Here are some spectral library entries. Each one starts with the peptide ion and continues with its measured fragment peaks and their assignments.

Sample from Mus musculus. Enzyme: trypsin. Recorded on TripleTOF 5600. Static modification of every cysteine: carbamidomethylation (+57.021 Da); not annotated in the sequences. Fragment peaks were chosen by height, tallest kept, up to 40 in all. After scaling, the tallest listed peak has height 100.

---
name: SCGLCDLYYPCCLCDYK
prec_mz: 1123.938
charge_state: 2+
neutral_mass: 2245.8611
peak_mz: [200.111, 214.081, 248.066, 258.090, 276.063, 305.090, 310.177, 327.110, 331.142, 389.146, 390.180, 418.120, 418.174, 434.148, 440.196, 446.164, 531.202, 552.209, 585.229, 606.198, 675.218, 691.237, 693.224, 693.244, 698.307, 788.303, 806.242, 806.263, 858.339, 969.315, 969.344, 1018.361, 1102.448, 1102.470, 1102.490, 1115.426, 1116.393, 1278.481, 1278.524, 1441.555]
relInt: [5, 14, 8, 8, 14, 21, 9, 5, 8, 13, 9, 11, 7, 4, 6, 5, 8, 5, 12, 5, 9, 5, 7, 5, 7, 7, 11, 18, 11, 10, 6, 4, 9, 7, 7, 100, 6, 32, 14, 18]
assignment: [null, null, "b2", "internal-PC", "internal-CD", "b3", "y2", null, "internal-CGL", "internal-LCD", null, "internal-PCC", "b4", "internal-CCL", null, "internal-GLCD", "internal-PCCL", "internal-CDLY", "y4", null, "b6-H2O", null, "b6", null, "y5", "b7-H2O", null, null, "y6", null, null, "y7", null, null, null, "y8", null, "y9", null, "y10"]
Est. probability: 0.99